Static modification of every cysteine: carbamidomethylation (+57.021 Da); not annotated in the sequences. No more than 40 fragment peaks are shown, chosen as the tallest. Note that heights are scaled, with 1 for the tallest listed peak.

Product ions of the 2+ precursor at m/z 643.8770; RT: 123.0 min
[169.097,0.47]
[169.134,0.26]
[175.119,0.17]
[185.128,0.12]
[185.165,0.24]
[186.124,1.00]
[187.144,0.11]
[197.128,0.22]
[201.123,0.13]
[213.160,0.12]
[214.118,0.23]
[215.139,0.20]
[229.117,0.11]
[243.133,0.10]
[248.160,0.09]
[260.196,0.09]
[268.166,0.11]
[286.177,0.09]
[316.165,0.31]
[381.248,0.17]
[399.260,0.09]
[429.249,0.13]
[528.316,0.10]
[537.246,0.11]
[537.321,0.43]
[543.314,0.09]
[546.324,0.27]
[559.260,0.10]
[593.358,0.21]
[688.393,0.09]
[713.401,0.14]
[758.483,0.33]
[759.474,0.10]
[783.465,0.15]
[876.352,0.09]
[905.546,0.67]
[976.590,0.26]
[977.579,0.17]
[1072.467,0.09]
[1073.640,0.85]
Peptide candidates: {"NVPAFIVGQITK": 0.99}
Chemical formula: C60H99N15O16 | Monoisotopic mass: 1285.7394 Da | Precursor mass error: +0.0 ppm | Cleavages seen: 6 of 11 | Neutral mass: 1285.739 Da
Peak annotations: int. PA (169.10), int. VP-CO (169.13), int. IV-CO (185.17), a2 (186.12), int. IT-CO (187.14), int. VP (197.13), int. IV (213.16), b2 (214.12), int. IT (215.14), y2 (248.16), int. VPA (268.17), int. PAF (316.17), int. PAFI (429.25), y5-H2O (528.32), y10++ (537.32), y5 (546.32), y7 (758.48), y8 (905.55), y9 (976.59), y10 (1073.64)

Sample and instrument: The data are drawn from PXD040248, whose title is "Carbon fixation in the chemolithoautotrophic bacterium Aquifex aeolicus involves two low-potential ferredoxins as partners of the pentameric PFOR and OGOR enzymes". The sample was sourced from Aquifex aeolicus. The sample: strain: VF5; material: cells; medium: SME mineral medium with thiosulfate under H2/CO2; time: late exponential phase; extract: total protein extract (5% SDS), S-Trap digestion. The digestion used trypsin. Mass spectrometer Q Exactive, fragmentation HCD.